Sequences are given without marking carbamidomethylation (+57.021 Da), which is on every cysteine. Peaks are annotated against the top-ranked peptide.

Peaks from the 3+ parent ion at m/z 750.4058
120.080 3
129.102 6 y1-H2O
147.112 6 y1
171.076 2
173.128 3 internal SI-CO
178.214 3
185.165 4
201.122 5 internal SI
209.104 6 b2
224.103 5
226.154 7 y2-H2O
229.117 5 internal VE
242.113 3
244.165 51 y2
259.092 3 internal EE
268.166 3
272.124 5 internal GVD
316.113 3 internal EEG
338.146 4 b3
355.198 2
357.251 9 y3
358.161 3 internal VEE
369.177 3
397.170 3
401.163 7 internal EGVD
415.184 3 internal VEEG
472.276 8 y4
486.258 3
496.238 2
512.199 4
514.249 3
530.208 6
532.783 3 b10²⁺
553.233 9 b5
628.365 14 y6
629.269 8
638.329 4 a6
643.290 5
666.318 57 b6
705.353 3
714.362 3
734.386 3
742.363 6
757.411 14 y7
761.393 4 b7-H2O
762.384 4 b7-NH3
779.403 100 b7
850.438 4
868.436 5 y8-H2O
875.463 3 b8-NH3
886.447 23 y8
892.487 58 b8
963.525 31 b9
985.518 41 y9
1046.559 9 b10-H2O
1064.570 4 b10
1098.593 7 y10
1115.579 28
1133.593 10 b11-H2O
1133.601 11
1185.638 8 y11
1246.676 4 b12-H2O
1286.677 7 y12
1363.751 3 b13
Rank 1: AHETNLLIATSIVEEGVDIPK
ID confidence: 99%
Chemical formula: C99H165N25O34; Precursor error: +0.2 ppm; Share of listed intensity explained: 82%; Bond coverage: 17 of 20; Neutral mass: 2248.196 Da; Order not shown by the fragments: A1-H2, T4-N5, G16-V17

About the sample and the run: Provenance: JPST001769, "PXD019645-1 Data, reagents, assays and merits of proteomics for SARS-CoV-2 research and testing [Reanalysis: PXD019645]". Protein digestion was performed with trypsin. For these measurements the instrument was Orbitrap Fusion Lumos.